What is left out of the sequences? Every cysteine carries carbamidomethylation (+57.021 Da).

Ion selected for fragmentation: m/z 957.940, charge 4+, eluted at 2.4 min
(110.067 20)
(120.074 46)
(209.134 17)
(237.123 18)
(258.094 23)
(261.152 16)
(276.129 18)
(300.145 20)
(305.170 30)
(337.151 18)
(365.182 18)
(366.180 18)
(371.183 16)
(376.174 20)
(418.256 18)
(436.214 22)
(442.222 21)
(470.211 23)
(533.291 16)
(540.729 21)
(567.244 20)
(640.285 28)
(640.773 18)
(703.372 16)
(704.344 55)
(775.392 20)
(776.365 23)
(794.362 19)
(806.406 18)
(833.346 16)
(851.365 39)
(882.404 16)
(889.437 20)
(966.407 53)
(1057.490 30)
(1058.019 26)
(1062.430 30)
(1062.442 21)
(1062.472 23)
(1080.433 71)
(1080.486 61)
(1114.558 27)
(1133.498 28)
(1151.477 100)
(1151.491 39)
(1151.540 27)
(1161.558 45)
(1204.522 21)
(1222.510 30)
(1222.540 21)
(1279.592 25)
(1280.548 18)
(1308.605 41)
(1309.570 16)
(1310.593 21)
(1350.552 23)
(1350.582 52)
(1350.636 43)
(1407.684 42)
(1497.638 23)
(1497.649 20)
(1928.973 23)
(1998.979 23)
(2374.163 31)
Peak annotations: {"y5": 533.291, "y7 +GN": 704.344, "y8 +A": 775.392, "y9 +N": 889.437, "y12 +NSA": 1161.558, "y13 +F": 1308.605, "y14 +V": 1407.684, "y20": 1998.979, "y23 +FLD": 2374.163, "y9-H2O 2+": 436.214, "b4-H2O": 365.182}
ID: [Gln->pyro-Glu]-QASITMGPSGNSGAAAAFLDAALAQHVFNSANAGNDLSAK
P(correct): 0.60
Close rivals: something else (0.40)
Neutral mass: 3827.731 Da

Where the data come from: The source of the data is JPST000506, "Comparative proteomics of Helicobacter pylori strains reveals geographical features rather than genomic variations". Sample conditions: organism: Helicobacter pylori. Peptides were generated by digestion with trypsin.